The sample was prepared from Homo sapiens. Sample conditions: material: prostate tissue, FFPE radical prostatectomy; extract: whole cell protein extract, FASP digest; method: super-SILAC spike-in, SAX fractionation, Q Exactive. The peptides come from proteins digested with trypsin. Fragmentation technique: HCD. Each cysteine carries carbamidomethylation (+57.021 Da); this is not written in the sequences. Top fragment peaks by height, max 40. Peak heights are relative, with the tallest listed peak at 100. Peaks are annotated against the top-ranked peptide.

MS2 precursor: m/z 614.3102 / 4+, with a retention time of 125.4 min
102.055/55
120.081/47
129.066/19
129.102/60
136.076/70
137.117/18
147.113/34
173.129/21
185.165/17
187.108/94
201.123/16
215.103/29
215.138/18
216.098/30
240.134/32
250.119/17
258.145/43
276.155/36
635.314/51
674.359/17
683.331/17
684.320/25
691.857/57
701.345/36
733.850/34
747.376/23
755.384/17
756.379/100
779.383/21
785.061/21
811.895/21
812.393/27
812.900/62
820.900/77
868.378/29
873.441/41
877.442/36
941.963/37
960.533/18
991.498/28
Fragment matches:
102.06 E immonium
120.08 F immonium
129.10 y1-H2O
136.08 Y immonium
147.11 y1
216.10 b2
258.15 y2-H2O
276.16 y2
635.31 y10 2+
683.33 b6-H2O
684.32 b6-NH3
691.86 y11 2+
701.35 b6
747.38 y12-H2O 2+
756.38 y12 2+
785.06 y19 3+
811.90 y13-H2O 2+
812.39 y13-NH3 2+
820.90 y13 2+
877.44 y14 2+
941.96 y15 2+
991.50 y16 2+
Potential peptides: {"TNEKVELQ[Deamidated]ELNDRFANYIEK": "99%"}
Mods: deamidation on Q8 | Matched intensity: 64% | Protein: Desmin (DES, P17661) | Protein positions: 106-125 | Organism: Homo sapiens | Precursor neutral mass: 2453.212 Da | Stretches of unproven order: E3-K4, N11-I18